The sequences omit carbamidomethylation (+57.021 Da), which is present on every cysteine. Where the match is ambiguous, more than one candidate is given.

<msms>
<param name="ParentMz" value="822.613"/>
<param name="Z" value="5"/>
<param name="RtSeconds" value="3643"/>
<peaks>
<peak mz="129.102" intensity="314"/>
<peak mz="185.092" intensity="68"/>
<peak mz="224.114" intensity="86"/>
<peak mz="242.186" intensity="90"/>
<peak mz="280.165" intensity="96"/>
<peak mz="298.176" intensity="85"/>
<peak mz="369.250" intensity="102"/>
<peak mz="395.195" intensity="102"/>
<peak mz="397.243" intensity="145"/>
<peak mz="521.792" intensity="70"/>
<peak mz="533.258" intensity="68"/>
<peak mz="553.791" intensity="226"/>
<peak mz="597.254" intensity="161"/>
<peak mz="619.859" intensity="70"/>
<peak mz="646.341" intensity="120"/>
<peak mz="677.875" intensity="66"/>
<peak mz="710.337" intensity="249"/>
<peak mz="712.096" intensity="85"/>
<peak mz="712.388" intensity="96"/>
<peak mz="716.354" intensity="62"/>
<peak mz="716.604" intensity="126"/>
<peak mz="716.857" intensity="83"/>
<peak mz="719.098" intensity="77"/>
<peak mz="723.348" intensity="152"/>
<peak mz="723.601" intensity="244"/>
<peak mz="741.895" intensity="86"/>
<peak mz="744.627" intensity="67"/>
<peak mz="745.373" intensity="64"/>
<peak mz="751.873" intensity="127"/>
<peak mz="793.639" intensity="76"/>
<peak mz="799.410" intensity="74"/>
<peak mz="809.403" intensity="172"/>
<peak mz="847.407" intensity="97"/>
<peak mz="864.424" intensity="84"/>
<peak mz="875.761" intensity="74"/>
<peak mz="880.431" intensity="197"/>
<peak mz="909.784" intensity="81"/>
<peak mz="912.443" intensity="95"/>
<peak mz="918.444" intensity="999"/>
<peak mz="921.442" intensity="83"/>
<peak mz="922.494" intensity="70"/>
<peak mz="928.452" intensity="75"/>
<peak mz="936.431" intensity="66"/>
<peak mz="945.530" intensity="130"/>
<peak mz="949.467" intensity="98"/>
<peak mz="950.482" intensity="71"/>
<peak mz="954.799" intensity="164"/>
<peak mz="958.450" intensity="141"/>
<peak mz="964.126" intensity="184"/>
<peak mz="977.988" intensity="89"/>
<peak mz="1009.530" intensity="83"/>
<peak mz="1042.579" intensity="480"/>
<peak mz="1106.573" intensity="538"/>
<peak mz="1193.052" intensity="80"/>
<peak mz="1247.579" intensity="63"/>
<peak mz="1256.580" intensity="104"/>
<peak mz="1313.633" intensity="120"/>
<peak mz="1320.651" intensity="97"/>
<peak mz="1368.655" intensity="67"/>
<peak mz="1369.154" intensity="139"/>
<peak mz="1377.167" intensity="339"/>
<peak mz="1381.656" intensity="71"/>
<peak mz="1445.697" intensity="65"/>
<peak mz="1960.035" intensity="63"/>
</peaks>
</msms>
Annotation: 395.20 = y3; 597.25 = y5; 710.34 = y6; 809.40 = y7; 922.49 = y8; 1009.53 = y9; 1106.57 = y10; 553.79 = y10^2+; 242.19 = b2; 619.86 = b10^2+; 741.90 = b12^2+; 799.41 = b13^2+; 928.45 = b15^2+; 977.99 = b16^2+; 847.41 = b21^3+; 880.43 = b22^3+; 1377.17 = b23^2+; 918.44 = b23^3+; 1445.70 = b24^2+; 964.13 = b24^3+; 129.10 = y1-H2O; 533.26 = y5-CH4SO; 646.34 = y6-CH4SO; 945.53 = y9-CH4SO; 1042.58 = y10-CH4SO; 521.79 = y10-CH4SO^2+; 298.18 = b5-NH3^2+; 1368.66 = b23-NH3^2+; 185.09 = PS internal; 397.24 = PSLV internal; 1369.15 = b23-NH3^2+ M+1
Plausible peptides:
#1 KLQEIEDRIIDEDEEVEADRNVNHLPSLVLSDTM(+15.99)K	secure, 99%
Share of listed intensity explained: 64%
Bonds covered: 17 of 34
Protein: Coiled-coil domain-containing protein 117 (CCDC117, Q8IWD4)
Residues: 148-182

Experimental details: The sample under study is from Homo sapiens. Recorded for this sample: clinical group: histologically normal; time: fetal; material: ovary; extract: basic reversed-phase peptide fractionation; method: basic reversed-phase fractionation, LTQ Orbitrap Elite; fraction: 09. Proteins were proteolysed with trypsin. Fragmentation used: HCD.